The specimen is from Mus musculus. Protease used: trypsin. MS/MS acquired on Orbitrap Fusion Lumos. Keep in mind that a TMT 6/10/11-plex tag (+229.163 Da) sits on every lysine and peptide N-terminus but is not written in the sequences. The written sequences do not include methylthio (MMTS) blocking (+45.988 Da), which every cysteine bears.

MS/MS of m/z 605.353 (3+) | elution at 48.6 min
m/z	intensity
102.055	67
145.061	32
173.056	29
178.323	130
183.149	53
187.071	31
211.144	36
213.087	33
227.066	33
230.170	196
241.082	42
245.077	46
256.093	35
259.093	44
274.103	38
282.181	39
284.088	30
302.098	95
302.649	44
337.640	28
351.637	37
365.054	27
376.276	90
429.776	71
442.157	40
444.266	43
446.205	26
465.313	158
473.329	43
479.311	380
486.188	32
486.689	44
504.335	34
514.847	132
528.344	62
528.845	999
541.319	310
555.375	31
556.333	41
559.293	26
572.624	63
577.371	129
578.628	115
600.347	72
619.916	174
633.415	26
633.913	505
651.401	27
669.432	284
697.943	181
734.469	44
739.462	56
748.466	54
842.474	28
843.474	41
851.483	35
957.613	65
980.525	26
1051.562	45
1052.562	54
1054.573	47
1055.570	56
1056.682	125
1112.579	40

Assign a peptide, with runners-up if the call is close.
VDKGVVPLAGTNGE
Certainty: high, 99%

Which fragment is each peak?
528.845 → b6++
633.913 → b8++
479.311 → b5++
669.432 → b9++
230.170 → cleaved tag
697.943 → b10++
577.371 → b7++
1056.682 → b6
302.098 → y3-NH3
429.776 → b4++
102.055 → Imm-E
957.613 → b5
739.462 → b11-H2O++
748.466 → b11++
183.149 → PL-CO internal
444.266 → b2
282.181 → PLA internal
211.144 → PL internal
187.071 → y2-H2O

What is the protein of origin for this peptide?
Fructose-bisphosphate aldolase A (Aldoa, P05064), residues 109 to 122 (not unique: other genes encoding it, 2).

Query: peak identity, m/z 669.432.
Assignment for m/z 669.432: b9++, i.e. the first 9 residues (VDKGVVPLA), charge 2+.

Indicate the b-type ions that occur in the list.
b2, b4, b5, b6, b7, b8, b9, b10 and b11.

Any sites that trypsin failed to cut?
The missed-cleavage count is 1, with no cut after K3.